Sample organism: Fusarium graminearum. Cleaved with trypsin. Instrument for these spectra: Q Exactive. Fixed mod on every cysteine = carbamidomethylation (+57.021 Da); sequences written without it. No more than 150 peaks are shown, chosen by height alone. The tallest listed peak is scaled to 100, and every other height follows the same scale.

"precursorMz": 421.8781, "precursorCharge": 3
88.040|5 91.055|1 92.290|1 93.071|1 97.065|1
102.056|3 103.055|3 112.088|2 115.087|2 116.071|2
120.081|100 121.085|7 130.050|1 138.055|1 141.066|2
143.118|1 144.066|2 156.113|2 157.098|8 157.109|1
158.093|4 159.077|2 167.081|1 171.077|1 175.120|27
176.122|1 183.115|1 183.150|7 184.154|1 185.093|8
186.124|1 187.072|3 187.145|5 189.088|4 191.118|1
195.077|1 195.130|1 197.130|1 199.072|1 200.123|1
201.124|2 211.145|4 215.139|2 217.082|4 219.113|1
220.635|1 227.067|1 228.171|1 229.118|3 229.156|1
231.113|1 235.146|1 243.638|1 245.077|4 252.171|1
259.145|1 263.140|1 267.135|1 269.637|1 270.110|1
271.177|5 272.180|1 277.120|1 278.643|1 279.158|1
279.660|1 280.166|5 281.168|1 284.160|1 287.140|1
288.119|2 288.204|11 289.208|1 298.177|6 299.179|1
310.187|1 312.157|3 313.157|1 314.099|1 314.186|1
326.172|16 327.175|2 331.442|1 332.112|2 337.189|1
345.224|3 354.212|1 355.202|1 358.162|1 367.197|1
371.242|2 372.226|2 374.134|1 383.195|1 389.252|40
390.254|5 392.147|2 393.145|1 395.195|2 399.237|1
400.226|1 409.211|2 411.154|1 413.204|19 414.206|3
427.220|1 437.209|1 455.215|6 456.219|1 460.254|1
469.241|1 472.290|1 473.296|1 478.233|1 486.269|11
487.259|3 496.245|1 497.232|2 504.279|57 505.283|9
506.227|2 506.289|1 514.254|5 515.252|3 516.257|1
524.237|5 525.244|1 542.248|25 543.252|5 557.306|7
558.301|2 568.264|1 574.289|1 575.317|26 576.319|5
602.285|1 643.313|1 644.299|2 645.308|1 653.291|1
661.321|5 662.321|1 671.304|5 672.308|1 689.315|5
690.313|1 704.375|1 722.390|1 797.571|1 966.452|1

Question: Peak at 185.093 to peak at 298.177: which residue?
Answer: Subtraction gives 113.084, which matches the residue mass of leucine or isoleucine (L/I) (113.084).

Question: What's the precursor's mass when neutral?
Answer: 1262.612 Da, from (m/z − 1.00728) × 3.

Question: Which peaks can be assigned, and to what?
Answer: 88.040 (immonium D) | 102.056 (immonium E) | 112.088 (immonium R-NH3) | 120.081 (immonium F) | 121.085 (immonium F iso1) | 157.098 (a2) | 157.109 (y1-H2O) | 158.093 (y1-NH3) | 159.077 (int AD-CO) | 167.081 (b2-H2O) | 175.120 (y1) | 176.122 (y1 iso1) | 183.150 (int PL-CO) | 184.154 (int PL-CO iso1) | 185.093 (b2) | 186.124 (y3-H2O++) | 187.072 (int AD) | 187.145 (int TL-CO) | 189.088 (int DT-CO) | 191.118 (int FA-CO) | 195.130 (y3++) | 197.130 (int TL-H2O) | 199.072 (int DT-H2O) | 201.124 (int LD-CO) | 211.145 (int PL) | 215.139 (int TL) | 217.082 (int DT) | 219.113 (int FA) | 227.067 (int DE-H2O) | 229.118 (int LD) | 243.638 (y4-H2O++) | 245.077 (int DE) | 270.110 (int ADT-H2O) | 271.177 (y2-NH3) | 272.180 (y2-NH3 iso1) | 277.120 (int EF) | 279.158 (y5-H2O++) | 279.660 (y5-H2O++ iso1) | 280.166 (b3-H2O) | 281.168 (b3-H2O iso1) | 288.119 (int ADT) | 288.204 (y2) | 289.208 (y2 iso1) | 298.177 (b3) | 299.179 (b3 iso1) | 326.172 (int PLD) | 327.175 (int PLD iso1) | 358.162 (int LDE) | 371.242 (y3-H2O) | 372.226 (y3-NH3) | 374.134 (int DEF-H2O) | 389.252 (y3) | 390.254 (y3 iso1) | 392.147 (int DEF) | 395.195 (b4-H2O) | 413.204 (b4) | 414.206 (b4 iso1) | 455.215 (int PLDE) | 456.219 (int PLDE iso1) | 486.269 (y4-H2O) | 504.279 (y4) | 505.283 (y4 iso1) | 506.289 (y4 iso2) | 514.254 (a5) | 515.252 (a5 iso1) | 516.257 (a5 iso2) | 524.237 (b5-H2O) | 525.244 (b5-H2O iso1) | 542.248 (b5) | 543.252 (b5 iso1) | 557.306 (y5-H2O) | 575.317 (y5) | 576.319 (y5 iso1) | 602.285 (int PLDEF) | 661.321 (a6) | 662.321 (a6 iso1) | 671.304 (b6-H2O) | 672.308 (b6-H2O iso1) | 689.315 (b6) | 690.313 (b6 iso1) | 704.375 (y6-H2O) | 722.390 (y6) | 966.452 (y8)

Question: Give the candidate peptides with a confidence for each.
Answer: SPLDEFADTLR - 99%

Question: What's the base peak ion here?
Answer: That peak, m/z 120.081, is immonium F: the immonium ion of phenylalanine.

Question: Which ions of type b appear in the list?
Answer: b2, b3, b4, b5 and b6.

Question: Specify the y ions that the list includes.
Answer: y1, y2, y3, y4, y5, y6 and y8.